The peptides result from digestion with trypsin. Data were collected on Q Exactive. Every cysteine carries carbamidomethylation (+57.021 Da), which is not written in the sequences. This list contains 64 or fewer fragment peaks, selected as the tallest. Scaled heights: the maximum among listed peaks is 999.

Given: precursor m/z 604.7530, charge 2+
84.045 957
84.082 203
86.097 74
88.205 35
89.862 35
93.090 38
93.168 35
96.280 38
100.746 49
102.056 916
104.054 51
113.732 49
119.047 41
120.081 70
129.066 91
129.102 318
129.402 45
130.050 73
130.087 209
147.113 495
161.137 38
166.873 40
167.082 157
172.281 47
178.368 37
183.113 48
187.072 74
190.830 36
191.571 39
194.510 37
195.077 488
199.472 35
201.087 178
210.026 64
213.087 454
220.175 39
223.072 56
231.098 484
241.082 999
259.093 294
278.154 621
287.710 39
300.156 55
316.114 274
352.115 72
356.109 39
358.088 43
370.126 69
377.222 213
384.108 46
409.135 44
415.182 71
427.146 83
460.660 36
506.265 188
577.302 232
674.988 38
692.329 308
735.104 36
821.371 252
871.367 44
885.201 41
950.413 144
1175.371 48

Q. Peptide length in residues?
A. Peptide length = 10 residues.

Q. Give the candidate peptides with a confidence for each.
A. {"EEEEDAEVMK": "very strong, 99%"}

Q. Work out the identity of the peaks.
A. {"147.113": "y1", "278.154": "y2", "377.222": "y3", "506.265": "y4", "577.302": "y5", "692.329": "y6", "821.371": "y7", "950.413": "y8", "259.093": "b2", "129.102": "y1-H2O", "130.087": "y1-NH3", "241.082": "b2-H2O", "370.126": "b3-H2O", "102.056": "a1", "231.098": "a2", "187.072": "internal-DA", "201.087": "internal-AE", "300.156": "internal-AEV", "316.114": "internal-EDA", "415.182": "internal-DAEV", "84.045": "immonium E-H2O", "84.082": "immonium K-NH3", "104.054": "immonium M"}

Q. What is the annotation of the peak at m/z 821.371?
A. The ion observed at m/z 821.371 is y7. It represents the last 7 residues (EDAEVMK), charge 1+.